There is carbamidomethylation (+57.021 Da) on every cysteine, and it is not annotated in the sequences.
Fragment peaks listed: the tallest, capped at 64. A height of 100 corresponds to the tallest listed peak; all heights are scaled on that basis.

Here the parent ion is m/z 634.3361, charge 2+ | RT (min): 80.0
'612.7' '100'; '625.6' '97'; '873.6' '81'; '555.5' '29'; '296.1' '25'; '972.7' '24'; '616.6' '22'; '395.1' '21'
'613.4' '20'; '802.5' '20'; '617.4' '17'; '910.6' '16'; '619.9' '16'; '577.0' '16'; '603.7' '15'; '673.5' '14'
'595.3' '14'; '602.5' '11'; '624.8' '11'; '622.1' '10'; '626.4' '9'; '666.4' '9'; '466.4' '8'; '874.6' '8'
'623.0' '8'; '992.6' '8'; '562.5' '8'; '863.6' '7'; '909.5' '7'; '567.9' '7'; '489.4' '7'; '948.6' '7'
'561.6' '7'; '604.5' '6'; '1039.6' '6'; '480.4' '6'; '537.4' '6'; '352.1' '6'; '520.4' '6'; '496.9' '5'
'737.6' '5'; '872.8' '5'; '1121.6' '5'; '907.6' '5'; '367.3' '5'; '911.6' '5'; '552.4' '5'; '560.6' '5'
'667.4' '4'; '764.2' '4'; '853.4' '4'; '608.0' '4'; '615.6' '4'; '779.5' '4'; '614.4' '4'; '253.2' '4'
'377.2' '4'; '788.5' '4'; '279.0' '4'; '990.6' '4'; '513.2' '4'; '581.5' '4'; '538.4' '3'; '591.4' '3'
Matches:
- (carb)-DHVAEALQTLK [favoured]
Observed mass: 1266.658 Da
Peak identities:
296.1 → b2
367.3 → a3
377.2 → b3-H2O
395.1 → b3
466.4 → b4
489.4 → y4
555.5 → y10++
595.3 → b5
602.5 → y5
625.6 → prec-H2O++
666.4 → b6
667.4 → b6 13C
673.5 → y6
779.5 → b7
802.5 → y7
873.6 → y8
874.6 → y8 13C
907.6 → b8
972.7 → y9
990.6 → b9-H2O
1121.6 → b10

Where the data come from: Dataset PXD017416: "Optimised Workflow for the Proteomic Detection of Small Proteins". The sample derives from Bacillus subtilis subsp. subtilis str. 168. Experimental condition: strain: 168 trp+; material: cells; extract: Lys-C digest; method: LTQ Orbitrap Elite, CID. Fragmentation was carried out by CID. Fragment m/z values are accurate only to about 0.5.